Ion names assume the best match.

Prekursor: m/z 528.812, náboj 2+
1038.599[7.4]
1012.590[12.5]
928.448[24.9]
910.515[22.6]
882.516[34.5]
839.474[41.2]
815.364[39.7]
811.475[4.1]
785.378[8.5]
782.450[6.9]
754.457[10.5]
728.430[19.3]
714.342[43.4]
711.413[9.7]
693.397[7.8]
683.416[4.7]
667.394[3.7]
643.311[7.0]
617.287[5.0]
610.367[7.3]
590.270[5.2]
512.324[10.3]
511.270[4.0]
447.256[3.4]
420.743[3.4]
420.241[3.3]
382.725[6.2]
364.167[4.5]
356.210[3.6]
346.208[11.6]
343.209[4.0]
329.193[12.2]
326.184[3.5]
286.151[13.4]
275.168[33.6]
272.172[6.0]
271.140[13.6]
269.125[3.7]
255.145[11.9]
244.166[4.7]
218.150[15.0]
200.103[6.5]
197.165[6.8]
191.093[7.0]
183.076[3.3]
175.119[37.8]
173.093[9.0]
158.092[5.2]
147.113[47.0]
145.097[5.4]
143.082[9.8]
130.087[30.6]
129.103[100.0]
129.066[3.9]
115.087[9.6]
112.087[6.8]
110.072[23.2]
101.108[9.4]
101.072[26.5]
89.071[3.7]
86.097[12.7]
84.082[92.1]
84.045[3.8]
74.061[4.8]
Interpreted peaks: 147.113 y1, 218.150 y2, 275.168 y3, 346.208 y4, 447.256 y5, 728.430 y8, 173.093 b2, 329.193 b3, 610.367 b6, 711.413 b7, 356.210 b7^2, 782.450 b8, 839.474 b9, 420.241 b9^2, 910.515 b10, 129.103 y1-H2O, 130.087 y1-NH3, 693.397 b7-H2O, 382.725 b8-H2O^2, 74.061 a1, 145.097 a2, 683.416 a7, 754.457 a8, 811.475 a9, 882.516 a10, 200.103 internal-AGA, 84.082 imm K-NH3, 86.097 imm L/I, 101.108 imm K, 112.087 imm R-NH3, 420.743 b9^2 M+1
Best hit: TARPLATAGAK [0.99]
Molecular formula: C45H81N15O14 | Cleavages seen: 7 of 10 | Protein match: DUF3618 domain-containing protein (SRIMR7_12250, A0ABY3YZL2) | Observed mass: 1055.609 Da

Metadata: Material from Streptomyces rimosus subsp. rimosus was analysed. Conditions of this sample: material: cells. Protein digestion was performed with trypsin. Instrument | Q Exactive HF. Peaks come from MaxQuant's processed lists, in which most multiply charged fragments are given as 1+.